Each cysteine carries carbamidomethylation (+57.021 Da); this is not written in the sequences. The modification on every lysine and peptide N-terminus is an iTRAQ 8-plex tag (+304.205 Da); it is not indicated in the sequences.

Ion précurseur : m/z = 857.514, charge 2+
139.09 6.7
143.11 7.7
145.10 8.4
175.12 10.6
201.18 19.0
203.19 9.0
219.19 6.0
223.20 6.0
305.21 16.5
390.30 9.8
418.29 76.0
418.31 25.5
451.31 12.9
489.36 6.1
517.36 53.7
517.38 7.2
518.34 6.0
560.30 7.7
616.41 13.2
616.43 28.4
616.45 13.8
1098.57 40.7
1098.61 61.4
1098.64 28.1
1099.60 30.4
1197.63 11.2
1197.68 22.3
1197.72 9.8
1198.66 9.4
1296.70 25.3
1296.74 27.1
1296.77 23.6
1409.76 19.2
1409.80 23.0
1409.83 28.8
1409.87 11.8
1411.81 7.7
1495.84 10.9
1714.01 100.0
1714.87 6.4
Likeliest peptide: LVVPQSLLAWQR (confidence 90%)
Mods: only the fixed ones; Formula: C73[13C]7H132N21[15N]O19; Calculated mass: 1713.0244 Da; Bonds covered: 5 of 11; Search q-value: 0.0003; Protein match: Phospholipase B-like (PLBD1, A0ABI7ZFE1); Residues: 332-343
Peak identities: y1 (175.12), y4 (560.30), y9 (1098.61), y10 (1197.68), y11 (1296.74), b1 (418.29), b2 (517.36), b3 (616.43), a1 (390.30), a2 (489.36), precursor (1714.01), whole tag (305.21)

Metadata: The sample was obtained from Felis catus. Sample details: time: 7 days post-infection. Digestion protease: trypsin. Recorded on TripleTOF 5600.